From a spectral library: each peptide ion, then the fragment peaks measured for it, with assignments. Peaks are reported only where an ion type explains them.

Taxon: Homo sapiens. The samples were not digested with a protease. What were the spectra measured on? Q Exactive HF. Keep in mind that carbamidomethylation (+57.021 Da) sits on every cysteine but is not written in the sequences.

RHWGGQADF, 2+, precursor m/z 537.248
84.04	5% [imm. Q-NH3]
101.07	10% [imm. Q]
110.07	12% [imm. H]
120.08	31% [imm. F]
166.09	28% [y1]
186.09	4% [int GQ]
263.10	5% [y2-H2O]
281.11	16% [y2]
294.17	18% [b2]
397.20	13% [b7(2+)]
446.20	11% [b8-NH3(2+)]
480.25	23% [b3]
594.29	12% [b5]
694.35	48% [a6]
722.35	100% [b6]
765.39	26% [a7]
793.39	18% [b7]
908.41	82% [b8]
Confidence in the match: 0.99